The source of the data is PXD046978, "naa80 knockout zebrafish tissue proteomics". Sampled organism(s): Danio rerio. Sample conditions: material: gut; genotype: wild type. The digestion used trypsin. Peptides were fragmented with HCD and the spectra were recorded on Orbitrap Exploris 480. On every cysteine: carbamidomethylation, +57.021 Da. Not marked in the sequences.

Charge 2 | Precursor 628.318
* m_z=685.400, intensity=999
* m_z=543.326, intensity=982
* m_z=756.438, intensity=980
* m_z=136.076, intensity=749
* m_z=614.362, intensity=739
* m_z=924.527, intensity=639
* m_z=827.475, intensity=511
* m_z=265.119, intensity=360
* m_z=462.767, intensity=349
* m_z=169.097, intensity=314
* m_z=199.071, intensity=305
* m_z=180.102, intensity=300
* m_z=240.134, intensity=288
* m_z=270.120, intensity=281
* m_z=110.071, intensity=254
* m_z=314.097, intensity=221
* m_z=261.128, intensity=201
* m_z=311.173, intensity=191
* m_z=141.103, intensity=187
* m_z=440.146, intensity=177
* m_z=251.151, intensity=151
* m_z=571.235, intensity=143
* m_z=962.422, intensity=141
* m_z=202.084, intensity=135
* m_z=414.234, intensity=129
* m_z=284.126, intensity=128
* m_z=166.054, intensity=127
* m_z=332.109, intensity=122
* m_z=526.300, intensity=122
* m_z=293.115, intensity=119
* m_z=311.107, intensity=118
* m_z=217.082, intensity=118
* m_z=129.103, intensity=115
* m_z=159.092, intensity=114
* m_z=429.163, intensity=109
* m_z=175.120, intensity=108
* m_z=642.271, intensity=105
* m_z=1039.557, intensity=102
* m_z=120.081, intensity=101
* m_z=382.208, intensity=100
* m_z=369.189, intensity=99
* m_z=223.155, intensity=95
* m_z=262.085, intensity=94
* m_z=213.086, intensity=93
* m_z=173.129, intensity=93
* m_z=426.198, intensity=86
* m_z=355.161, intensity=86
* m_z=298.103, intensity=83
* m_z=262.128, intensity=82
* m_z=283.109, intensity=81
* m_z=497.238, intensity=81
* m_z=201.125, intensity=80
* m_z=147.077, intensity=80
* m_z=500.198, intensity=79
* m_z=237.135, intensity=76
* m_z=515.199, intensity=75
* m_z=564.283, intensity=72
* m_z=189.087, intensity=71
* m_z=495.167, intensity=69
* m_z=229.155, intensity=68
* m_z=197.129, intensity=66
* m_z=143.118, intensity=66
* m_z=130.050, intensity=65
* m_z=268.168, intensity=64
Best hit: DTDPAAAAPGTIR 99%
PTMs: none | Explained intensity: 61% | Cleavages seen: 8 of 12 | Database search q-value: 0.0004 | From protein: Nucleoside diphosphate kinase (nme4, A0AB40E4T4) | Residues: 133-145 | Organism: Danio rerio | Cleavage: one end was not made by the enzyme
Peak identities:
mz,ion
175.120,y1
543.326,y5
614.362,y6
685.400,y7
756.438,y8
827.475,y9
924.527,y10
462.767,y10++
1039.557,y11
217.082,b2
332.109,b3
429.163,b4
500.198,b5
571.235,b6
642.271,b7
526.300,y5-NH3
199.071,b2-H2O
314.097,b3-H2O
189.087,a2
141.103,internal PA-CO
169.097,internal PA
213.086,internal DP
240.134,internal PAA
284.126,internal DPA
311.173,internal PAAA
355.161,internal DPAA
382.208,internal PAAAA